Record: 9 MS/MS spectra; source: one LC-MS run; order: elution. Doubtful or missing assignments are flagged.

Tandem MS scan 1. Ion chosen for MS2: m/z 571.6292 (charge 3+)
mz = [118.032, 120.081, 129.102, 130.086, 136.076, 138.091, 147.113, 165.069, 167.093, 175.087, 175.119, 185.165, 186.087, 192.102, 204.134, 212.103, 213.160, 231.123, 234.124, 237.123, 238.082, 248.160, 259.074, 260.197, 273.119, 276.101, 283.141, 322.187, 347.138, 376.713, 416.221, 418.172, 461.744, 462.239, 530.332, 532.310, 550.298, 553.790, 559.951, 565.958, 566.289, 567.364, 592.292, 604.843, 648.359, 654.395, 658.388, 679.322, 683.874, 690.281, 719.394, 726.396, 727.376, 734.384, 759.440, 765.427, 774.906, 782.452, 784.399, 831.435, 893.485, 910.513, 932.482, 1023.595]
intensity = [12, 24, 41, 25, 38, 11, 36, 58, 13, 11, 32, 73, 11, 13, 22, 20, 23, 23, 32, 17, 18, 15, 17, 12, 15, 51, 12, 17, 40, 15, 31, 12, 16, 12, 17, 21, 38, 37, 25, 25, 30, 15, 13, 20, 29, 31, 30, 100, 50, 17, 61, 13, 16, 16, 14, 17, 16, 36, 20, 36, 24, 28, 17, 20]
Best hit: M[+15.9949]QAASGQLQQSH[+57.0215]LLK, 0.75
Observed mass: 1711.866 Da
Explained peaks:
147.113 y1
260.197 y2
567.364 y4
654.395 y5
782.452 y6
910.513 y7
1023.595 y8
604.843 y10²⁺
648.359 y11²⁺
683.874 y12²⁺
719.394 y13²⁺
276.101 b2
347.138 b3
418.172 b4
690.281 b7
129.102 y1-H2O
130.086 y1-NH3
765.427 y6-NH3
893.485 y7-NH3
774.906 y14-NH3²⁺
212.103 b2-CH4SO
259.074 b2-NH3
283.141 b3-CH4SO
550.298 precursor-CH4SO³⁺
565.958 precursor-NH3³⁺
273.119 internal SGQ
566.289 precursor-NH3³⁺ isotope

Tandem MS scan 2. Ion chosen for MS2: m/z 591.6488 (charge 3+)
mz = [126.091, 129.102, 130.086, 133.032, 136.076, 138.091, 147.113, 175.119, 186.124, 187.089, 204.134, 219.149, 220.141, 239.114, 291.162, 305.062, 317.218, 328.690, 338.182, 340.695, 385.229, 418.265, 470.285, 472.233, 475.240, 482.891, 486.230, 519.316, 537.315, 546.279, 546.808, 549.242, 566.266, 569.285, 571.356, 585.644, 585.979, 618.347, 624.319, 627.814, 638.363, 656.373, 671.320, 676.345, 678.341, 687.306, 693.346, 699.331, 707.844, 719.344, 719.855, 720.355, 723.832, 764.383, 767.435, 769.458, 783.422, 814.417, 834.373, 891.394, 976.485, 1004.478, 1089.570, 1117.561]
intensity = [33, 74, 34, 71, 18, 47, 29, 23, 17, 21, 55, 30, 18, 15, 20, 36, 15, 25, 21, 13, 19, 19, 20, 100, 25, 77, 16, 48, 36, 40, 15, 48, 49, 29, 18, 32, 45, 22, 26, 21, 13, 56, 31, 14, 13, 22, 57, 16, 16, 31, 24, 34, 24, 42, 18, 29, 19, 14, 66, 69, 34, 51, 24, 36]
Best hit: YRNDK[+43.0058]NGIIHTTIGK, 0.90
Chemical formula: C76H125N25O24
Precursor error: -4.7 ppm
Observed mass: 1771.925 Da
Explained peaks:
147.113 y1
204.134 y2
317.218 y3
418.265 y4
519.316 y5
656.373 y6
328.690 y6²⁺
769.458 y7
385.229 y7²⁺
470.285 y9²⁺
549.242 b4
720.355 b5
834.373 b6
891.394 b7
1004.478 b8
1117.561 b9
627.814 b10²⁺
678.341 b11²⁺
129.102 y1-H2O
130.086 y1-NH3
186.124 y2-H2O
638.363 y6-H2O
719.855 b12-H2O²⁺
585.644 precursor-H2O³⁺
585.979 precursor-NH3³⁺
136.076 Imm-Y

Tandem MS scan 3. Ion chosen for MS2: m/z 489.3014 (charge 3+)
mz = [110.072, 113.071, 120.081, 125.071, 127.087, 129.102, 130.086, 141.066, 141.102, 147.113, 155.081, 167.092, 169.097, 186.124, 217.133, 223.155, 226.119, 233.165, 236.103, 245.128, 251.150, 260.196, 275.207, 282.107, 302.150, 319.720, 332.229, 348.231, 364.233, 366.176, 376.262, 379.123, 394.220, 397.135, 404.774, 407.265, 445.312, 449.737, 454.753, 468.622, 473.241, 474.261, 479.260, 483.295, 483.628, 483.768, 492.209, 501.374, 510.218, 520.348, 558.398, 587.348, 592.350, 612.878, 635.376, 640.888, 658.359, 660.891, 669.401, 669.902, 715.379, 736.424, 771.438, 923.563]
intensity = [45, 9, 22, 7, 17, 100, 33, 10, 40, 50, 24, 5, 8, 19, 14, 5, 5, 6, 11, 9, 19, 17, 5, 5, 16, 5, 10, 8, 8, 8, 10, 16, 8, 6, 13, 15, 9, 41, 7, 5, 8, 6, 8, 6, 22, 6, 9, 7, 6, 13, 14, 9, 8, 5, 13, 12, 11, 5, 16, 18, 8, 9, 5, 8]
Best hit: unidentified
Observed mass: 1464.882 Da

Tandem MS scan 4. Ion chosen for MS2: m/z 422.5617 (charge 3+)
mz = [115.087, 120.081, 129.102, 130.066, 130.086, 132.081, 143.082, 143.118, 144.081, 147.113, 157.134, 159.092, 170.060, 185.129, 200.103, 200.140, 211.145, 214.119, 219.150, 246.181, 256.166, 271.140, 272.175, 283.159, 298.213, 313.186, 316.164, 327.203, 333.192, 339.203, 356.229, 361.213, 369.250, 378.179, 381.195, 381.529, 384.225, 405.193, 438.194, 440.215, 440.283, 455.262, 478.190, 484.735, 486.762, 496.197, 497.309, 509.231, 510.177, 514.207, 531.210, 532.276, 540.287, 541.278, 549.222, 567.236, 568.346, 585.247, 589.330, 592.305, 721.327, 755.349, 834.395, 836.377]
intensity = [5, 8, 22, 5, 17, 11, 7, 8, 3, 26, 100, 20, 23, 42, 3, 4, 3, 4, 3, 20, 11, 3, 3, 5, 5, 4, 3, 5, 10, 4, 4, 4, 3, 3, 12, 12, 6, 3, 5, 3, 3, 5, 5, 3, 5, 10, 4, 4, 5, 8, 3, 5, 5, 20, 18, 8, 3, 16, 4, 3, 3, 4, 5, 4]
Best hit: AILAAAGIAEDVK with an aluminium ion in place of three protons (+23.958 Da); the site is not settled, 0.90
Observed mass: 1264.663 Da
Explained peaks:
147.113 y1
246.181 y2
514.207 y4
585.247 y5
755.349 y7
378.179 y7²⁺
484.735 y10²⁺
541.278 y11²⁺
185.129 b2
298.213 b3
369.250 b4
440.283 b5
568.346 b7
129.102 y1-H2O
130.086 y1-NH3
496.197 y4-H2O
567.236 y5-H2O
440.215 y9-H2O²⁺
532.276 y11-H2O²⁺
157.134 a2
115.087 internal AA-CO
143.082 internal AA
200.103 internal AAG
214.119 internal AAA
256.166 internal LAA
271.140 internal AAAG
313.186 internal AAGI
327.203 internal LAAA

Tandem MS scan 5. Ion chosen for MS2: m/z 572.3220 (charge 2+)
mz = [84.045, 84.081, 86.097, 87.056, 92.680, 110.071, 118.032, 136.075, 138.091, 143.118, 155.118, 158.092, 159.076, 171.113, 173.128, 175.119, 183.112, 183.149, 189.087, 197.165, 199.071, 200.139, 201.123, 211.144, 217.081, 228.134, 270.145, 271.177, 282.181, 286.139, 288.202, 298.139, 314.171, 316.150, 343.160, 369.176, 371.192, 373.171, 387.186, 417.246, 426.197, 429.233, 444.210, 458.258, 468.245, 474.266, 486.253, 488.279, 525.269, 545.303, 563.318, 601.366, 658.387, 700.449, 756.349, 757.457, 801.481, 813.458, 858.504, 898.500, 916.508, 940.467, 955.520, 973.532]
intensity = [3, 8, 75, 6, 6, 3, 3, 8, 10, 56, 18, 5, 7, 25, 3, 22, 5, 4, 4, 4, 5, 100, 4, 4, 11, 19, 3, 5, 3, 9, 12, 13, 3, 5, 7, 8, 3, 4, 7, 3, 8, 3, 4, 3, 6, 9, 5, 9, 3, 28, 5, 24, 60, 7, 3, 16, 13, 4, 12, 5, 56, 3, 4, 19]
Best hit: GIDTVLAE[+57.0215]LR, 0.75
Observed mass: 1142.629 Da
Explained peaks:
175.119 y1
288.202 y2
474.266 y3
545.303 y4
658.387 y5
757.457 y6
858.504 y7
973.532 y8
171.113 b2
286.139 b3
387.186 b4
486.253 b5
158.092 y1-NH3
271.177 y2-NH3
955.520 y8-H2O
369.176 b4-H2O
468.245 b5-H2O
143.118 a2
458.258 a5
563.318 precursor-H2O²⁺
173.128 internal TV-CO
183.112 internal TV-H2O
189.087 internal DT-CO
199.071 internal DT-H2O
201.123 internal TV
217.081 internal DT
298.139 internal DTV-H2O
316.150 internal DTV
371.192 internal LAE[+57.0215]
429.233 internal IDTV
86.097 Imm-L/I

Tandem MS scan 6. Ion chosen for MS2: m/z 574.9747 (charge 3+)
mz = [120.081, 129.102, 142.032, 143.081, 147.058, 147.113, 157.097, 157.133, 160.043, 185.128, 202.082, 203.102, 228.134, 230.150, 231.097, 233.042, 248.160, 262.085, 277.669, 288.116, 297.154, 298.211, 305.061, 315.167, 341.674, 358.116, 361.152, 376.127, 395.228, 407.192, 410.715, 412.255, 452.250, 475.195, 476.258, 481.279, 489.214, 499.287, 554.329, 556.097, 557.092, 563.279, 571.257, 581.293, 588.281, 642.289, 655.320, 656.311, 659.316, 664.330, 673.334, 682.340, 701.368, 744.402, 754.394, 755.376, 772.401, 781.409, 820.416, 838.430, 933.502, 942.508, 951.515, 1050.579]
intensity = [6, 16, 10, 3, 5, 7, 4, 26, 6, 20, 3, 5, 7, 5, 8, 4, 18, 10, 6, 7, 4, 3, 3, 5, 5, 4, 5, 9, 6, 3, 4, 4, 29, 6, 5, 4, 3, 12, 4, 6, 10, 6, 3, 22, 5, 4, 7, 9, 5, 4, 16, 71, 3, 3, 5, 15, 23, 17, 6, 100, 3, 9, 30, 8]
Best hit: none found
Observed mass: 1721.902 Da

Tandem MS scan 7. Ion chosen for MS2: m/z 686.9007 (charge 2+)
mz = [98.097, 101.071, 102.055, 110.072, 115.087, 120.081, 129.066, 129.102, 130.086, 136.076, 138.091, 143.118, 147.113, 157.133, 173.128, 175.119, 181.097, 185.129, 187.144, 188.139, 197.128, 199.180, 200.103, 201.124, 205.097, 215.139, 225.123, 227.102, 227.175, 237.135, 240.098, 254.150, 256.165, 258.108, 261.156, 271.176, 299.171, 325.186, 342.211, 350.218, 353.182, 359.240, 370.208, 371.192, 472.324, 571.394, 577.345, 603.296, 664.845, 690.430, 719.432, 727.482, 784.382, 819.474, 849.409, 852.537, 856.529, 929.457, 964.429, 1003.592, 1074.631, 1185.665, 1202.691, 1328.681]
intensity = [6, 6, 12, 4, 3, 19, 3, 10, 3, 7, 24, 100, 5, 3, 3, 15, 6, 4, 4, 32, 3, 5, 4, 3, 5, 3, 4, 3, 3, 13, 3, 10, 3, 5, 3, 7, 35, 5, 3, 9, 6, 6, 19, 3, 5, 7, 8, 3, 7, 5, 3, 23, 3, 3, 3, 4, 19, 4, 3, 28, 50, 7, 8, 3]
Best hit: [+57.0215]-LQAFEGVVIAIR, 0.85
Chemical formula: C63H105N17O17
Precursor error: -0.4 ppm
Observed mass: 1371.787 Da
Explained peaks:
175.119 y1
359.240 y3
472.324 y4
571.394 y5
727.482 y7
856.529 y8
1003.592 y9
1074.631 y10
1202.691 y11
299.171 b2
370.208 b3
1185.665 y11-NH3
353.182 b3-NH3
143.118 a1
271.176 a2
342.211 a3
157.133 internal IA-CO
185.129 internal IA
200.103 internal QA
256.165 internal GVV
101.071 Imm-Q
102.055 Imm-E
120.081 Imm-F

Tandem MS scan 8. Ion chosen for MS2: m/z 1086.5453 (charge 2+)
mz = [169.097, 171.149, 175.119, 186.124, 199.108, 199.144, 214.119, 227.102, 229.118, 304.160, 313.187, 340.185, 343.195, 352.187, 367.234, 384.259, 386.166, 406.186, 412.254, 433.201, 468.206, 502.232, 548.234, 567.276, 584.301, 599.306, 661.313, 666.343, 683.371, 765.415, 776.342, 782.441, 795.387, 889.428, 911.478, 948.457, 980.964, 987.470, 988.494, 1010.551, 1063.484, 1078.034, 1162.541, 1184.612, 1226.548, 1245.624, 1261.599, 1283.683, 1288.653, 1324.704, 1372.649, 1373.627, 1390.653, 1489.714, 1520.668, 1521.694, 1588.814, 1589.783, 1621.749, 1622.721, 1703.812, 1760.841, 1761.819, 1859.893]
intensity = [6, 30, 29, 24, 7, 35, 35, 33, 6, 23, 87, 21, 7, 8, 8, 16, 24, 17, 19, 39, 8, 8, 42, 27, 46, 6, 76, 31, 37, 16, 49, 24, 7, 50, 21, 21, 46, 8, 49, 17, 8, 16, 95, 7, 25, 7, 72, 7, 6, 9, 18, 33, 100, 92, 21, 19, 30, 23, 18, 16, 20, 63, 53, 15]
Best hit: not identified
Observed mass: 2171.076 Da

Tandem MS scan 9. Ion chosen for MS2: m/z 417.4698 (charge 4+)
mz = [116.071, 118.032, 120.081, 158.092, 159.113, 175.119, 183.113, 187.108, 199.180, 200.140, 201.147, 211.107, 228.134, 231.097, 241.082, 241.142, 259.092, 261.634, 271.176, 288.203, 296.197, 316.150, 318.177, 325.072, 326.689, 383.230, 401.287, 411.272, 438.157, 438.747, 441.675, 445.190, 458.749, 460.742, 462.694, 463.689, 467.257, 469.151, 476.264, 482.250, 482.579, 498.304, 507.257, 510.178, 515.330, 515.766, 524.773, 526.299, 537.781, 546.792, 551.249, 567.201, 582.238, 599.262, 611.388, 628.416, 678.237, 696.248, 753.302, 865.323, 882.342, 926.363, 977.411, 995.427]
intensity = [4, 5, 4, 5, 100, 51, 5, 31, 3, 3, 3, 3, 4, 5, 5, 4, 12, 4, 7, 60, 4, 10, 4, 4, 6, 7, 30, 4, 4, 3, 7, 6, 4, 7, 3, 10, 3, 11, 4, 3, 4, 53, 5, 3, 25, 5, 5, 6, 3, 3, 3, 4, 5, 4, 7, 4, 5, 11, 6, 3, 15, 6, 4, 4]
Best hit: SVEELNTELLNLLR, carrying an aluminium ion in place of three protons (+23.958 Da) at an undetermined site, 0.90
Observed mass: 1665.850 Da
Explained peaks:
175.119 y1
288.203 y2
401.287 y3
201.147 y3²⁺
515.330 y4
628.416 y5
187.108 b2
316.150 b3
469.151 b4
582.238 b5
926.363 b8
158.092 y1-NH3
271.176 y2-NH3
498.304 y4-NH3
611.388 y5-NH3
159.113 a2
200.140 internal LN-CO
228.134 internal LN
231.097 internal TE
510.178 internal EE[+23.9581]LN

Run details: The sample: method: data-dependent acquisition. Digestion was done with trypsin. Which fragmentation method? HCD.